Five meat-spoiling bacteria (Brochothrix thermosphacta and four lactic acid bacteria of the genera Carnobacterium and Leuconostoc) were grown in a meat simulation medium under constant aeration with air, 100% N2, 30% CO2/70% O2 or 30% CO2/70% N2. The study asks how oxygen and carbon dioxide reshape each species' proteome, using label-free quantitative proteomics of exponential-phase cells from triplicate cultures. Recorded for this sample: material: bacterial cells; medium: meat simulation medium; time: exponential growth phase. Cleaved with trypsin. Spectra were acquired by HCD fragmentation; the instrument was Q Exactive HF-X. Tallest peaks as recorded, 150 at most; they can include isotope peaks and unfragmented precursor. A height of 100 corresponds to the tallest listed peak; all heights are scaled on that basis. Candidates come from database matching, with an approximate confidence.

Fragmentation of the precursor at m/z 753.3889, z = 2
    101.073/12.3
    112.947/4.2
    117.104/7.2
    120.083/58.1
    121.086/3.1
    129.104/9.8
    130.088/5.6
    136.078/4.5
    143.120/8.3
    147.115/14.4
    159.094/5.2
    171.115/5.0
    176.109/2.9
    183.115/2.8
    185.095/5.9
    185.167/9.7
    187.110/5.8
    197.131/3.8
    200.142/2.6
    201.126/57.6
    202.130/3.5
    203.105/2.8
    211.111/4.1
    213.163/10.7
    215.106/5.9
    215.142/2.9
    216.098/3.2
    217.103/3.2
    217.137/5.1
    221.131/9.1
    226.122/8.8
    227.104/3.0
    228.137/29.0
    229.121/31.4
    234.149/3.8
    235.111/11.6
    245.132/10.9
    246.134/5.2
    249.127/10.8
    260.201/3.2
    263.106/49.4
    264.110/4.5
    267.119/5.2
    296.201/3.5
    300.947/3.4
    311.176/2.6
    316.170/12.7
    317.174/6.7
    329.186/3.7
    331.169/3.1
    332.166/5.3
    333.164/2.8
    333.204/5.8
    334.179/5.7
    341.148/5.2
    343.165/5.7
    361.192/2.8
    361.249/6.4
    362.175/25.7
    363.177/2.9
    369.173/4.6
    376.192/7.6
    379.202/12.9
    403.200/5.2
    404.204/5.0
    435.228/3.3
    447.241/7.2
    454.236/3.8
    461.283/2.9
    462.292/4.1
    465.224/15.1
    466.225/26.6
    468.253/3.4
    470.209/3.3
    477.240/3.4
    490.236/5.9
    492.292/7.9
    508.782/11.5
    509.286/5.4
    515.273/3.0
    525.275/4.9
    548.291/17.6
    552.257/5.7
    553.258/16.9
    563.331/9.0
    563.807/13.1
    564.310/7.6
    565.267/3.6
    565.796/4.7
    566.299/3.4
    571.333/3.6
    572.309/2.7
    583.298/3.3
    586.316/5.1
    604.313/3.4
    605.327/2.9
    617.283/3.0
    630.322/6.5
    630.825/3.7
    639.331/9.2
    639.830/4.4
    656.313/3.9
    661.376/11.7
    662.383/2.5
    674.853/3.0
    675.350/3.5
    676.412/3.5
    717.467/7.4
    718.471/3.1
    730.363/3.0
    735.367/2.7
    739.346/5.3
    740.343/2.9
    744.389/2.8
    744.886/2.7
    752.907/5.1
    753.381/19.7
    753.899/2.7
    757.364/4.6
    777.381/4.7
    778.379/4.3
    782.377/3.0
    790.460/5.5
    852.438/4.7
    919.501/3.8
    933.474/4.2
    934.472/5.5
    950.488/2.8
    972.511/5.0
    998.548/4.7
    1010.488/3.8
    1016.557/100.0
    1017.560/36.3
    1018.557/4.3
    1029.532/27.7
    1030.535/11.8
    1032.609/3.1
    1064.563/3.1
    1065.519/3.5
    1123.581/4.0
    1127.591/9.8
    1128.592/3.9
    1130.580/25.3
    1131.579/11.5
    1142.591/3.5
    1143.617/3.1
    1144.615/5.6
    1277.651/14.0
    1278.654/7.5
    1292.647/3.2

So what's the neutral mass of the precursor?
1504.763 Da, the result of (m/z minus 1.00728) times 2.

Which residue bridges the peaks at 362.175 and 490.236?
Here the gap is 128.061, a match for glutamine (Q) with its residue mass of 128.059.

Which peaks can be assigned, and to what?
147.115 = y_1, 260.201 = y_2, 361.249 = y_3, 492.292 = y_4, 563.331 = y_5, 676.412 = y_6, 790.460 = y_7, 919.501 = y_8, 1016.557 = y_9, 508.782 = y_9^2, 1144.615 = y_10, 263.106 = b_2, 362.175 = b_3, 490.236 = b_4, 129.104 = y_1-H2O, 130.088 = y_1-NH3, 998.548 = y_9-H2O, 1127.591 = y_10-NH3, 563.807 = y_10-H2O^2, 235.111 = a_2, 334.179 = a_3, 744.389 = precursor-H2O^2, 316.170 = LAM internal, 341.148 = PEN internal, 343.165 = DVQ internal, 454.236 = VQPE internal, 525.275 = PENLA internal, 656.313 = PENLAM internal, 101.073 = immonium Q, 120.083 = immonium F, 121.086 = immonium F+i, 264.110 = b_2+i, 363.177 = b_3+i, 509.286 = y_9^2+i, 564.310 = y_10-H2O^2+i, 744.886 = precursor-H2O^2+i, 1017.560 = y_9+i, 1018.557 = y_9+2i, 1128.592 = y_10-NH3+i

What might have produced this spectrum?
FDVQPENLAMTIK (prob. 0.90)